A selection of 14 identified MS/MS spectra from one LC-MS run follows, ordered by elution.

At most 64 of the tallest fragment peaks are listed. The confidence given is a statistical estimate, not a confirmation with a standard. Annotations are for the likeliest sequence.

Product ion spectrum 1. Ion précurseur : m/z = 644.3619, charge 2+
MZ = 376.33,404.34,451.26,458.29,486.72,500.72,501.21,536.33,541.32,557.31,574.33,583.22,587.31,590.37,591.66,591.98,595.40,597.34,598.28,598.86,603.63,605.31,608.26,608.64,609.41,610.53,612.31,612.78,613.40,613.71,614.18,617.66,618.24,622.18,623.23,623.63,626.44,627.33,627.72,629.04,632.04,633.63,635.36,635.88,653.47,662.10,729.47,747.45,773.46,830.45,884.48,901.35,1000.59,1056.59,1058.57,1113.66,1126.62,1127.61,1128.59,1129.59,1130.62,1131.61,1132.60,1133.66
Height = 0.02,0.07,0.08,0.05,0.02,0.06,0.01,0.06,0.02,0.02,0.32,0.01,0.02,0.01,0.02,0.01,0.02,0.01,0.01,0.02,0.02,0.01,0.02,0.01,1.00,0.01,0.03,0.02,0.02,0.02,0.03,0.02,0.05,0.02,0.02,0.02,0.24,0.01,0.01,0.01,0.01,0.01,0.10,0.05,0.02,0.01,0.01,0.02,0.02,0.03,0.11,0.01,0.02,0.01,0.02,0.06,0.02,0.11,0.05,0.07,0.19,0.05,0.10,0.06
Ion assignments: 458.29: y4, 587.31: y5, 747.45: y6, 884.48: y7, 404.34: b1, 830.45: b4, 1000.59: b6, 1113.66: b7, 376.33: a1, 635.36: precursor-H2O^2
Hits:
  [TMTpro]-VHC[Carbamidomethyl]EAVLR | very strong
Mods: a TMTpro tag on the N-terminus and carbamidomethylation on C3; Matched intensity: 14%; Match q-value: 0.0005; Precursor neutral mass: 1286.709 Da

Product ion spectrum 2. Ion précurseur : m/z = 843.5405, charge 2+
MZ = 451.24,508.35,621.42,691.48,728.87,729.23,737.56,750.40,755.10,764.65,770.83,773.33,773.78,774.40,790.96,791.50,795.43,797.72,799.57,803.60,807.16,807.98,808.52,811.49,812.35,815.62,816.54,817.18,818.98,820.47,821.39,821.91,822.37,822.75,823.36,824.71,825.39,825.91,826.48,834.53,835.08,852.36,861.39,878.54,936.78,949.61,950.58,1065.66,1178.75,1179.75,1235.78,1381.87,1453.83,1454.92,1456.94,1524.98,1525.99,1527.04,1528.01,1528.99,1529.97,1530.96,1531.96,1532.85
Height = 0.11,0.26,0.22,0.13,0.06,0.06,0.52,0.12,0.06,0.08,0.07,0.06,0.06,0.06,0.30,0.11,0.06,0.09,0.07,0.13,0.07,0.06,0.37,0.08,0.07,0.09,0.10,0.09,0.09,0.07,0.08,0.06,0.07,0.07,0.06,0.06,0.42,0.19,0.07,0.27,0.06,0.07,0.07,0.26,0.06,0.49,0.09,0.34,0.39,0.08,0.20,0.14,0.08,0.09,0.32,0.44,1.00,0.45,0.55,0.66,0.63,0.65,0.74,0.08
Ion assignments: 451.24: y1, 508.35: y2, 621.42: y3, 750.40: y4, 821.39: y5, 878.54: y6, 949.61: y7, 737.56: b1, 808.52: b2, 936.78: b4, 1065.66: b5, 1178.75: b6, 1235.78: b7, 803.60: y5-H2O, 791.50: b2-NH3, 834.53: precursor-H2O^2, 950.58: y7+i, 1179.75: b6+i
Hits:
  [TMTpro]-K[TMTpro]AGAELGK[TMTpro] | very strong
Mods: a TMTpro tag on the N-terminus, a TMTpro tag on K1 and a TMTpro tag on K8; Matched intensity: 32%; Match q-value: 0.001; Taxon: Streptomyces formicae; Precursor neutral mass: 1685.066 Da

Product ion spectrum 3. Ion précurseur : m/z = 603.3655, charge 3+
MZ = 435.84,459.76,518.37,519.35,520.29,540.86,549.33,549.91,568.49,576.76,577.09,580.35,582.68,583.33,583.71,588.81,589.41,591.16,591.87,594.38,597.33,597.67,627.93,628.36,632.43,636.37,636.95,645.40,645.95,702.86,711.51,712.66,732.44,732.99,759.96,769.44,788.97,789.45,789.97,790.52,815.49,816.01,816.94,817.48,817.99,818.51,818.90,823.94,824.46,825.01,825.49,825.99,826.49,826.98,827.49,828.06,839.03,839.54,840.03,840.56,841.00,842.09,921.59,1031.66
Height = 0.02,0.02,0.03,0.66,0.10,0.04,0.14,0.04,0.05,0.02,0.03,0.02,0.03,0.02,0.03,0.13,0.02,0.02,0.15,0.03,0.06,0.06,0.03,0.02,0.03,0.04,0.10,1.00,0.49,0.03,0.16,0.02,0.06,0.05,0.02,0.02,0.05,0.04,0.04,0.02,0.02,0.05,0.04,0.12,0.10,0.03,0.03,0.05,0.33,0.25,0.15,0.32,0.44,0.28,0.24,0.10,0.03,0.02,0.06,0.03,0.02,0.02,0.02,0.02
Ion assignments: 711.51: y7, 645.40: y12^2, 702.86: y13^2, 519.35: b2, 632.43: b3, 549.33: b7^2, 732.44: b11^2, 788.97: b12^2, 817.48: b13^2, 588.81: y11^2 or b8-H2O^2, 712.66: y7+i
Hits:
  [TMTpro]-VDIHTARPGIVIGR | very strong
Mods: a TMTpro tag on the N-terminus; Matched intensity: 36%; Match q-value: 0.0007; Taxon: Streptomyces formicae; Precursor neutral mass: 1807.075 Da

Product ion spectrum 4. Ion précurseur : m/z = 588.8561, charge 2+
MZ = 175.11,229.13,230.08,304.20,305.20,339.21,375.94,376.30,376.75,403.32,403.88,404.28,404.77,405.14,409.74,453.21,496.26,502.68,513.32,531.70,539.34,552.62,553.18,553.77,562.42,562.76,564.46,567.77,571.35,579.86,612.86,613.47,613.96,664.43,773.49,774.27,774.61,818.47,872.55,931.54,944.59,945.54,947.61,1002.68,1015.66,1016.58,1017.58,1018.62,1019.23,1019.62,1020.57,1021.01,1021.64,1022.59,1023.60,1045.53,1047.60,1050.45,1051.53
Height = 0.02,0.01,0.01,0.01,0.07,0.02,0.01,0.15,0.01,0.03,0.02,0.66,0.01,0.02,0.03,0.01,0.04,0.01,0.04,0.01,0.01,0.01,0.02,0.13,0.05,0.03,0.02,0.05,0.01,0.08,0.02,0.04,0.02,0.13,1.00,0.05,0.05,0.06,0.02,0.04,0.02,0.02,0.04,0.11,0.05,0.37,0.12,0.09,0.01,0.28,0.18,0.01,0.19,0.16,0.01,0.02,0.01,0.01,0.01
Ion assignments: 513.32: y5, 773.49: y7, 404.28: b1, 664.43: b3, 818.47: b5, 931.54: b6, 1002.68: b7, 496.26: y5-NH3, 376.30: a1, 579.86: precursor-H2O^2
Hits:
  [TMTpro]-VPYPGLAR | strong
Mods: a TMTpro tag on the N-terminus; Matched intensity: 48%; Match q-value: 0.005; Taxon: Streptomyces formicae; Precursor neutral mass: 1175.698 Da

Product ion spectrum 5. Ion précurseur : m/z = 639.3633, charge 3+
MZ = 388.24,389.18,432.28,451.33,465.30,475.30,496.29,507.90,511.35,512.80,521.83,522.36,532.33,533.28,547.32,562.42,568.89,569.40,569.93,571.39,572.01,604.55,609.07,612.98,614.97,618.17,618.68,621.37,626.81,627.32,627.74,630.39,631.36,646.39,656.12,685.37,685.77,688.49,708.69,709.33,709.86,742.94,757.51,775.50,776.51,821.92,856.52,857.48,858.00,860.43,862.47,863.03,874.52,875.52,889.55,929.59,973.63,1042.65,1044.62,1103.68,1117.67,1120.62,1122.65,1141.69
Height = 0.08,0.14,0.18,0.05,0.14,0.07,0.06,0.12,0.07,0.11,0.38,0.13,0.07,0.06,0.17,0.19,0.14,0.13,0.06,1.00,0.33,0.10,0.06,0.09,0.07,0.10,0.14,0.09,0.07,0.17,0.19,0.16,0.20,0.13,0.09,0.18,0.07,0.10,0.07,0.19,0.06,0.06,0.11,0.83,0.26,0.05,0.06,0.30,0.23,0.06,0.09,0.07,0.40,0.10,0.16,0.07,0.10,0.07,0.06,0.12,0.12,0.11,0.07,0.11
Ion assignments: 432.28: y4, 547.32: y5, 646.39: y6, 874.52: y8, 1044.62: y10, 614.97: y12^2, 475.30: b2, 532.33: b3, 631.36: b4, 688.49: b5, 929.59: b8, 465.30: b8^2, 1042.65: b9, 521.83: b9^2, 685.37: b12^2, 742.94: b13^2, 821.92: b15^2, 856.52: y8-H2O, 857.48: y8-NH3, 512.80: b9-H2O^2, 862.47: b16-H2O^2, 388.24: y7^2 or b6^2, 562.42: b10-H2O^2 or y11-H2O^2, 571.39: y11^2 or b10^2, 757.51: b6-H2O or y7-H2O, 775.50: b6 or y7, 1141.69: y11 or b10, 875.52: y8+i
Hits:
  [TMTpro]-AVGVGSPGIVEVDGTVR | very strong
Mods: a TMTpro tag on the N-terminus; Matched intensity: 56%; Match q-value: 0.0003; Taxon: Streptomyces formicae; Precursor neutral mass: 1915.068 Da

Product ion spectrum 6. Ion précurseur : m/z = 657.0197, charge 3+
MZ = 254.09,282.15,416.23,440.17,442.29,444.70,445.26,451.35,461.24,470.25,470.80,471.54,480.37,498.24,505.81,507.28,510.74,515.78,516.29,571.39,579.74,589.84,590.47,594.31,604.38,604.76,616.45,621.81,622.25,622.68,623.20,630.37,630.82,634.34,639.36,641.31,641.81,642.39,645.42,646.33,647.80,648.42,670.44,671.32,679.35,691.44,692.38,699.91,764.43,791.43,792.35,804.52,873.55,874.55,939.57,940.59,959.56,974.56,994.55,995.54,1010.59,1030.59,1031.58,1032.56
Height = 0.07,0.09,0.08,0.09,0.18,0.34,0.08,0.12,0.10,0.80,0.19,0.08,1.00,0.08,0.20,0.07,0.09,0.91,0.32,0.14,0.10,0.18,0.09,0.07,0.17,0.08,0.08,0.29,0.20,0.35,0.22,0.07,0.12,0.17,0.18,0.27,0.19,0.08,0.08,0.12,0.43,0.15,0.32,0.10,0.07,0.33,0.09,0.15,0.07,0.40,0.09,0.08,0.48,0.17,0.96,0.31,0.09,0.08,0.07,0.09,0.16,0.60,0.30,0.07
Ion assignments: 442.29: y4, 571.39: y5, 670.44: y6, 939.57: y9, 470.25: y9^2, 1010.59: y10, 505.81: y10^2, 589.84: y12^2, 791.43: b4, 959.56: b6, 1030.59: b7, 699.91: b11^2, 764.43: b12^2, 671.32: y6+i, 792.35: b4+i, 940.59: y9+i, 1031.58: b7+i
Hits:
  [TMTpro]-ADWNPAAPTAVEPIGR | strong
Mods: a TMTpro tag on the N-terminus; Matched intensity: 37%; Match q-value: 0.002; Taxon: Streptomyces formicae; Precursor neutral mass: 1968.037 Da

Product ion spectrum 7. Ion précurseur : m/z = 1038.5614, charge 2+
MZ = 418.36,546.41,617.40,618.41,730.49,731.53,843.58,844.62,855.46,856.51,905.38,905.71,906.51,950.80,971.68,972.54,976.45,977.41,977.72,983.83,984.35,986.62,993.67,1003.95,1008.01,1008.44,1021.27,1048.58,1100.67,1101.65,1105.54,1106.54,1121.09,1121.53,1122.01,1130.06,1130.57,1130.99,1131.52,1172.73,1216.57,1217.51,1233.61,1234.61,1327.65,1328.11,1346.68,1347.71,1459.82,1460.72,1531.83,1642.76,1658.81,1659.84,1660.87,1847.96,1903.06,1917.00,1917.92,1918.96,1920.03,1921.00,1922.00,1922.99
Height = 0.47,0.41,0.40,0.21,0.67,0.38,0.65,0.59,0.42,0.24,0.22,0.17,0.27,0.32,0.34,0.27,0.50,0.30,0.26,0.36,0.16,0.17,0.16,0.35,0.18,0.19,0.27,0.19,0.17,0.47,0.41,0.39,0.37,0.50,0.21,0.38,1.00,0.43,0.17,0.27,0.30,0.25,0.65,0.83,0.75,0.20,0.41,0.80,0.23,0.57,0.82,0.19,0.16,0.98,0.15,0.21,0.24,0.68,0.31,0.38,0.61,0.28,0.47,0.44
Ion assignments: 905.38: y9, 976.45: y10, 1105.54: y11, 1233.61: y12, 1346.68: y13, 1459.82: y14, 1658.81: y16, 418.36: b1, 546.41: b2, 617.40: b3, 730.49: b4, 843.58: b5, 971.68: b6, 1100.67: b7, 1216.57: y12-NH3, 731.53: b4+i, 972.54: b6+i, 977.41: y10+i, 1217.51: y12-NH3+i
Hits:
  [TMTpro]-LQALIQEAGC[Carbamidomethyl]SNAGLAR | very strong
Mods: a TMTpro tag on the N-terminus and carbamidomethylation on C10; Matched intensity: 29%; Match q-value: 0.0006; Taxon: Streptomyces formicae; Precursor neutral mass: 2075.108 Da

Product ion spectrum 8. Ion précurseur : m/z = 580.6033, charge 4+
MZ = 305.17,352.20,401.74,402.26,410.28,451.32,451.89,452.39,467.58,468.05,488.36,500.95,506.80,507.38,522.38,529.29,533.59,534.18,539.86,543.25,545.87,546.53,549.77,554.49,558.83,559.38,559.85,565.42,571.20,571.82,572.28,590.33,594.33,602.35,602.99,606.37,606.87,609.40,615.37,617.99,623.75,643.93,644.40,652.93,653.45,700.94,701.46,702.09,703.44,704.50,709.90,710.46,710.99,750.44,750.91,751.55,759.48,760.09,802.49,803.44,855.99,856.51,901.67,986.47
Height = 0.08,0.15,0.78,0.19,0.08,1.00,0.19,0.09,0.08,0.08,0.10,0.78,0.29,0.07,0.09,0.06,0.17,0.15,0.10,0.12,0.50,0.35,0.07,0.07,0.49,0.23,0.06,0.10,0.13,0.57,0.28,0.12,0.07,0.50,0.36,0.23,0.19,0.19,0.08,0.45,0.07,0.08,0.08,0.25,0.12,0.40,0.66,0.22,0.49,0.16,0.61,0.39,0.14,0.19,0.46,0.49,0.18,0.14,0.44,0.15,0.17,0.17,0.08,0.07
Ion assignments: 451.32: y1, 522.38: y2, 609.40: y3, 305.17: y3^2, 410.28: y5^2, 488.36: y6^2, 545.87: y7^2, 602.35: y8^2, 652.93: y9^2, 709.90: y10^2, 759.48: y11^2, 506.80: y11^3, 539.86: y12^3, 590.33: b3, 703.44: b4, 802.49: b5, 901.67: b6, 558.83: b8^2, 615.37: b9^2, 750.91: b11^2, 855.99: b13^2, 572.28: b3-H2O, 549.77: b8-H2O^2, 606.37: b9-H2O^2, 704.50: b4+i, 803.44: b5+i
Hits:
  [TMTpro]-DVALVVNTLDRPISAK[TMTpro] | very strong
Mods: a TMTpro tag on the N-terminus and a TMTpro tag on K16; Matched intensity: 45%; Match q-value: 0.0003; Taxon: Streptomyces formicae; Precursor neutral mass: 2318.384 Da

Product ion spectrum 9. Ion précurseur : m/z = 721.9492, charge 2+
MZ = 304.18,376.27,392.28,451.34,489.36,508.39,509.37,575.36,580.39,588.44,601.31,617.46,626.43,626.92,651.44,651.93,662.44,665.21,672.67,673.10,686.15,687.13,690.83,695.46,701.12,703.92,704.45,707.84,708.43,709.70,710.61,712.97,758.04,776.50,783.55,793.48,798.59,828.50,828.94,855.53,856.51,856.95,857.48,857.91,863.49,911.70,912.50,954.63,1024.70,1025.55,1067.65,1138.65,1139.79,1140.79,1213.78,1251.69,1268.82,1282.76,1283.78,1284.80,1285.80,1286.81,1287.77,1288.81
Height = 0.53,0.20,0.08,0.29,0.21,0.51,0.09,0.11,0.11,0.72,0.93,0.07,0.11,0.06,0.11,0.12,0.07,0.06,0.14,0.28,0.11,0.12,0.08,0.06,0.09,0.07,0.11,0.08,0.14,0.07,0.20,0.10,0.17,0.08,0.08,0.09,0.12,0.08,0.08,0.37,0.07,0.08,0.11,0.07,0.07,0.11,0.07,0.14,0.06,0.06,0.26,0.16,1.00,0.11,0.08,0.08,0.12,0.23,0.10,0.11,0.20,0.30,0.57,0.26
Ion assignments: 304.18: y2, 855.53: y7, 954.63: y8, 1067.65: y9, 376.27: b1, 489.36: b2, 588.44: b3, 798.59: b5, 911.70: b6, 1024.70: b7, 1139.79: b8, 1268.82: b9, 712.97: precursor-H2O^2, 856.51: y7+i, 912.50: b6+i, 1140.79: b8+i
Hits:
  [TMTpro]-ALVPLLLDER | very strong
Mods: a TMTpro tag on the N-terminus; Matched intensity: 36%; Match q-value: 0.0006; Precursor neutral mass: 1441.884 Da

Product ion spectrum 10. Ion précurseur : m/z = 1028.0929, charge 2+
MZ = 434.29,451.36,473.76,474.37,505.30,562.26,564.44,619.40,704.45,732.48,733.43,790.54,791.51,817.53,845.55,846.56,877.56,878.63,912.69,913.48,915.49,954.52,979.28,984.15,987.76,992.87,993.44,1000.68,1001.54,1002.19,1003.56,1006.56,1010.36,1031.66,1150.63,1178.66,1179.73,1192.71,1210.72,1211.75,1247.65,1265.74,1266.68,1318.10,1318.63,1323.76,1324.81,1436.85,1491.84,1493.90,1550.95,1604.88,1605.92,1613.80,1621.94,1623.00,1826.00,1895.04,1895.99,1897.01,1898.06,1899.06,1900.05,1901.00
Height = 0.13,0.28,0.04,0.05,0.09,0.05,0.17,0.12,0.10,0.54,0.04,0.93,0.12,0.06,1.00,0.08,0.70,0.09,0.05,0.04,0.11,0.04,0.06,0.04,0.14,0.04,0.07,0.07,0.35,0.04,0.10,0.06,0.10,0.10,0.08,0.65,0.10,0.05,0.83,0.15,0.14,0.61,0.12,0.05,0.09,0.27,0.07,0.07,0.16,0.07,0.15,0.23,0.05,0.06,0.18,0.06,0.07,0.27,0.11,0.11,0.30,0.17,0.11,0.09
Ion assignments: 451.36: y1, 564.44: y2, 790.54: y4, 877.56: y5, 1210.72: y7, 1323.76: y8, 1436.85: y9, 1493.90: y10, 1550.95: y11, 1621.94: y12, 434.29: b1, 505.30: b2, 562.26: b3, 619.40: b4, 732.48: b5, 845.55: b6, 1031.66: b7, 1178.66: b8, 1265.74: b9, 1491.84: b11, 1604.88: b12, 1006.56: y6-H2O, 1192.71: y7-H2O, 1247.65: b9-H2O, 704.45: a5, 817.53: a6, 1150.63: a8, 733.43: b5+i, 791.51: y4+i, 846.56: b6+i, 878.63: y5+i, 1179.73: b8+i, 1211.75: y7+i, 1266.68: b9+i, 1324.81: y8+i, 1605.92: b12+i, 1623.00: y12+i
Hits:
  [TMTpro]-EAGGLIWFSPELK[TMTpro] | very strong
Mods: a TMTpro tag on the N-terminus and a TMTpro tag on K13; Matched intensity: 76%; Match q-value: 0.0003; Precursor neutral mass: 2054.171 Da

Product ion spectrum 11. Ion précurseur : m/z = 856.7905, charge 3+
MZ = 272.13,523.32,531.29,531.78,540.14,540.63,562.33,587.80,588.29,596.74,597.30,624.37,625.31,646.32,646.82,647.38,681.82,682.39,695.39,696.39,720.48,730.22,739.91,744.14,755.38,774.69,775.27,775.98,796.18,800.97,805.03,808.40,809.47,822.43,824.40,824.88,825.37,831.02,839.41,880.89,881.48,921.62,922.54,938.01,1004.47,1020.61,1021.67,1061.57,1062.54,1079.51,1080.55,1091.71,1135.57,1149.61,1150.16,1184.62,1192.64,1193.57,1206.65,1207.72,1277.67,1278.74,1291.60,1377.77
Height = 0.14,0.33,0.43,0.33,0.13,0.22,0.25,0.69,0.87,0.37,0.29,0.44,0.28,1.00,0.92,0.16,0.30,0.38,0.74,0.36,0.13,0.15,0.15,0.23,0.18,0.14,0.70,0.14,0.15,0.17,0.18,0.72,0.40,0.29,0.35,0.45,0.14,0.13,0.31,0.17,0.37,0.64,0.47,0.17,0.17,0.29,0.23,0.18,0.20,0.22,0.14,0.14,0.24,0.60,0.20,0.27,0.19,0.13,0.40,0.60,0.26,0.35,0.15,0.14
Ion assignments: 272.13: y2, 523.32: y5, 624.37: y6, 695.39: y7, 808.40: y8, 921.62: y9, 1020.61: y10, 1091.71: y11, 1206.65: y12, 1277.67: y13, 796.18: y16^2, 531.29: y16^3, 1004.47: y20^2, 562.33: b3, 720.48: b5, 1079.51: b8, 1192.64: b9, 1291.60: b10, 681.82: b11^2, 775.27: b13^2, 824.88: b14^2, 880.89: b15^2, 1061.57: y21^2 or b8-H2O, 696.39: y7+i, 809.47: y8+i, 922.54: y9+i, 1021.67: y10+i, 1080.55: b8+i, 1193.57: b9+i
Hits:
  [TMTpro]-AADGTEETLVADAVLIATGGHPR | very strong
Mods: a TMTpro tag on the N-terminus; Matched intensity: 45%; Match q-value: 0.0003; Taxon: Streptomyces formicae; Precursor neutral mass: 2567.350 Da

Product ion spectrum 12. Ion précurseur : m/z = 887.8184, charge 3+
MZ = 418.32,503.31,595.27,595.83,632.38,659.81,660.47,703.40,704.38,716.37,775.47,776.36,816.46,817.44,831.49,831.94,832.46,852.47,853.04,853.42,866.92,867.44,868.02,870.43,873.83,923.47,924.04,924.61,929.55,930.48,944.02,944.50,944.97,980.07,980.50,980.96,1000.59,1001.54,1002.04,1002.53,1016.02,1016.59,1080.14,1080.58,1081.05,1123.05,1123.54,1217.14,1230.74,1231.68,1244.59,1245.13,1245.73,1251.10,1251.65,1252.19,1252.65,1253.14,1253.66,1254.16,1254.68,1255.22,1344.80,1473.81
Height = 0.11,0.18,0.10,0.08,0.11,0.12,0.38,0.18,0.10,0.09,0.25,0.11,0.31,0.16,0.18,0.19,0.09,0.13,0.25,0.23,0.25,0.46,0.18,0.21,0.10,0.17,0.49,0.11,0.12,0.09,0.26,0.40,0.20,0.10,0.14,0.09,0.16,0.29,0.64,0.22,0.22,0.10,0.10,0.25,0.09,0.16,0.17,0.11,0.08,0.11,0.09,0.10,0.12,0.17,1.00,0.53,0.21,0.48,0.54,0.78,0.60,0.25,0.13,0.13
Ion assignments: 503.31: y5, 632.38: y6, 703.40: y7, 816.46: y8, 929.55: y9, 1000.59: y10, 1230.74: y12, 944.02: y17^2, 1001.54: y18^2, 1123.05: y20^2, 418.32: b1, 660.47: b3, 775.47: b4, 595.27: b7^2, 659.81: b8^2, 716.37: b9^2, 831.49: b11^2, 867.44: b12^2, 923.47: b13^2, 980.50: b14^2, 1016.02: b15^2, 1080.14: b16^2, 1244.59: b20^2, 704.38: y7+i, 776.36: b4+i, 817.44: y8+i, 930.48: y9+i
Hits:
  [TMTpro]-IIEDREEEITEAIIAELGGTR | strong
Mods: a TMTpro tag on the N-terminus; Matched intensity: 33%; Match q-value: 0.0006; Taxon: Streptomyces formicae; Precursor neutral mass: 2660.433 Da

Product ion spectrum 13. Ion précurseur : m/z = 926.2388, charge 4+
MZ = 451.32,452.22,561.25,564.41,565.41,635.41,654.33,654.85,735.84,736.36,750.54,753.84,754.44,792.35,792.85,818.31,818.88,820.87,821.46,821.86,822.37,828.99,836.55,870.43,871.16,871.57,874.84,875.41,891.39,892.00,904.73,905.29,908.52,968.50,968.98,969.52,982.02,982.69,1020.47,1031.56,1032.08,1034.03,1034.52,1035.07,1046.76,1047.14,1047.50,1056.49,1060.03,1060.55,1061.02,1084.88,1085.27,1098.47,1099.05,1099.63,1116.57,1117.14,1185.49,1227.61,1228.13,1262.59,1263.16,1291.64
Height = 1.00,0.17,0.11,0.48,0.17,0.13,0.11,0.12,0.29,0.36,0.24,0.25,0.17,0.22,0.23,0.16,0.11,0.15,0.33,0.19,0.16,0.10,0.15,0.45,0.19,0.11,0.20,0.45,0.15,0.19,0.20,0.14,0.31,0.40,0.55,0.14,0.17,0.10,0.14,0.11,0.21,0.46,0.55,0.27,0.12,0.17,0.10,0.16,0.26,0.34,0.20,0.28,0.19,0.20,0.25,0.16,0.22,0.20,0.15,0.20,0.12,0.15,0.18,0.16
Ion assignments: 451.32: y1, 564.41: y2, 635.41: y3, 750.54: y4, 821.46: y5, 982.02: y16^2, 1031.56: y17^2, 1060.55: y18^2, 1116.57: y19^2, 1291.64: y22^2, 1020.47: b7, 1034.52: b17^2, 968.50: b16-H2O^2, 1262.59: y21^2 or b22^2, 452.22: y1+i
Hits:
  [TMTpro]-LM[Oxidation]DPATATGEYIGVTLIEGEAADELADALK[TMTpro] | very strong
Mods: a TMTpro tag on the N-terminus, oxidation on M2 and a TMTpro tag on K30; Matched intensity: 31%; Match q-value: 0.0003; Taxon: Streptomyces formicae; Precursor neutral mass: 3700.926 Da

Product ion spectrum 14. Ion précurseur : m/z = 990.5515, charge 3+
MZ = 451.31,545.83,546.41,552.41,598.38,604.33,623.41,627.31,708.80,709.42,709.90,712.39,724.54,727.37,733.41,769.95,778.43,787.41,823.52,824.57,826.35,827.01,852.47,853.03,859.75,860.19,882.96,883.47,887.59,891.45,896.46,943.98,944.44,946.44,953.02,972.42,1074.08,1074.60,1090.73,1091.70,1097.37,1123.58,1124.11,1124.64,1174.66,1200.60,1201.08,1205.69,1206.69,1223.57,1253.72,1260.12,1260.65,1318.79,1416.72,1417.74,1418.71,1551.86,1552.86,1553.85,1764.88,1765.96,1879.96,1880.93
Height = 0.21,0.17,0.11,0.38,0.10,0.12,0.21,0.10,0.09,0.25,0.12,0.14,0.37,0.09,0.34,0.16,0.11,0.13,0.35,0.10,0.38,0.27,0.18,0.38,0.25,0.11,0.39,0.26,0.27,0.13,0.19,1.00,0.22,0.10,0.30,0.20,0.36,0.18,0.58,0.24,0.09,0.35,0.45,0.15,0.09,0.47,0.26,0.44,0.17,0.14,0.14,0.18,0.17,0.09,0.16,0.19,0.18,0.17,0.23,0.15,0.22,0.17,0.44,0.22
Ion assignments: 451.31: y1, 552.41: y2, 623.41: y3, 724.54: y4, 823.52: y5, 1090.73: y8, 545.83: y8^2, 1205.69: y9, 1318.79: y10, 604.33: b3, 733.41: b4, 1253.72: b8, 712.39: b10^2, 769.95: b11^2, 826.35: b12^2, 1764.88: b13, 882.96: b13^2, 1879.96: b14, 1074.08: b17^2, 1123.58: b18^2, 1260.12: b21^2, 1200.60: b20-H2O^2, 824.57: y5+i, 1091.70: y8+i, 1206.69: y9+i, 1765.96: b13+i, 1880.93: b14+i
Hits:
  [TMTpro]-AEVEPFFEGLDLLDPGLVTATK[TMTpro] | very strong
Mods: a TMTpro tag on the N-terminus and a TMTpro tag on K22; Matched intensity: 49%; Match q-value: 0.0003; Taxon: Streptomyces formicae; Precursor neutral mass: 2968.633 Da

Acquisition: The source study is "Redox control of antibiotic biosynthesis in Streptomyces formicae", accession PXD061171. The analysed material came from Streptomyces formicae. The sample: material: whole-cell biomass; medium: SFM agar; time: 5 days growth. Proteins were proteolysed with trypsin. The mass spectrometer used was Orbitrap Eclipse, with CID as the fragmentation method. The fragment scans are low resolution (about ±0.5 m/z).